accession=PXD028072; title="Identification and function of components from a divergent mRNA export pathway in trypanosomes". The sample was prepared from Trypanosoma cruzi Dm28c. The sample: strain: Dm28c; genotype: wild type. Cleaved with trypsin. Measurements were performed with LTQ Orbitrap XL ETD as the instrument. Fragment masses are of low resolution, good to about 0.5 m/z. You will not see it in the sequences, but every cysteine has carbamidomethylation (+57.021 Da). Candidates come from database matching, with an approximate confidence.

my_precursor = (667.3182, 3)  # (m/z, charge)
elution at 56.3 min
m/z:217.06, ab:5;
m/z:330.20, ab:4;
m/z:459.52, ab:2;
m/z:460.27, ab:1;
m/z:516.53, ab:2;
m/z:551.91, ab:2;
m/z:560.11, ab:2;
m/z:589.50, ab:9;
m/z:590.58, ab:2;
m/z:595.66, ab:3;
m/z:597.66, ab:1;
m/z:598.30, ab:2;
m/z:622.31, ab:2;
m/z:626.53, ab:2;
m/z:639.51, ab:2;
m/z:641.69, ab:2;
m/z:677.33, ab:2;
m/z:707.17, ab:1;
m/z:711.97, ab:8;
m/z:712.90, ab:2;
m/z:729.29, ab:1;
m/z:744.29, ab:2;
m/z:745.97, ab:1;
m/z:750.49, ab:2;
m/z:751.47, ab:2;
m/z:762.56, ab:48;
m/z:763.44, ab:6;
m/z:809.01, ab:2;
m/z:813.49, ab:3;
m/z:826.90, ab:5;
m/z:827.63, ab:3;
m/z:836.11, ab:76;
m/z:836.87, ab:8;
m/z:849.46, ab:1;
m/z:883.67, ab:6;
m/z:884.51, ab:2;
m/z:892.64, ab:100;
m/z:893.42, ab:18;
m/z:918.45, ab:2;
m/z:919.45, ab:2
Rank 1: SELFTDIYIGEQYEHR, probable, 90%
Modifications: none; Calculated monoisotopic mass: 1998.9323 Da; Precursor mass error: +0.2 ppm; Share of listed intensity explained: 72%; Protein match: Pyruvate dehydrogenase E1 component subunit alpha (TCDM_05264, V5AZ52); Taxon: Trypanosoma cruzi; Observed mass: 1998.933 Da; Residues whose order the peaks leave open: S1-E2, D6-I9, G10-R16
Assignments: 217.06 = b2 | 330.20 = b3 | 711.97 = y11(2+) | 762.56 = y12(2+) | 826.90 = y13-18(2+) | 836.11 = y13(2+) | 892.64 = y14(2+) | 918.45 = y7 | 919.45 = y7 isotope